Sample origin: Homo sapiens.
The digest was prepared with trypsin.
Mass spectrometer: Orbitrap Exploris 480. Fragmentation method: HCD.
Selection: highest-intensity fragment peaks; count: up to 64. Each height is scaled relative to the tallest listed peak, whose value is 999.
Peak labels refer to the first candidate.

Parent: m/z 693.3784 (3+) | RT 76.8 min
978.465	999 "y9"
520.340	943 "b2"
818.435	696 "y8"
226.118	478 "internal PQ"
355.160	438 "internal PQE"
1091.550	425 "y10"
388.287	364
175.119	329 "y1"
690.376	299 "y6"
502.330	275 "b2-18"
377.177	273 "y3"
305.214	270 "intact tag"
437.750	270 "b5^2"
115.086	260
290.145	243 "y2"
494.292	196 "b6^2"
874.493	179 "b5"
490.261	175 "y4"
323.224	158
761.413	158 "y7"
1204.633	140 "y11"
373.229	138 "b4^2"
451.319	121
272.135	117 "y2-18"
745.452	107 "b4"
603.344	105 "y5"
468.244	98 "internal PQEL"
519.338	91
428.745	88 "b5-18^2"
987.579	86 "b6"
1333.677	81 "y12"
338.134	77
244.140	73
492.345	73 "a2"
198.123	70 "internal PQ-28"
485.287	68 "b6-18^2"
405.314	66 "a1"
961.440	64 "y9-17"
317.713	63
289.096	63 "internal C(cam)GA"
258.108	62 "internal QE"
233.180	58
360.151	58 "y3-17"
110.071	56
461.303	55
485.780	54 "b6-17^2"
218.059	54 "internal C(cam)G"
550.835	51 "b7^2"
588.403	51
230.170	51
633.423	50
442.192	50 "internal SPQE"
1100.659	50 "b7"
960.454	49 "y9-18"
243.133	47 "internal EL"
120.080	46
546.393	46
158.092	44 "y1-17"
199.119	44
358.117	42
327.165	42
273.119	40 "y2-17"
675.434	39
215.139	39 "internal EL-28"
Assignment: K(tmtpro)SPQELLC(cam)GASLISDR
Match confidence: toss-up
Not ruled out: (tmtpro)-KSPQELLC(cam)GASLISDR [toss-up]
Same sequence; the site is what is uncertain.
Precursor neutral mass: 2077.113 Da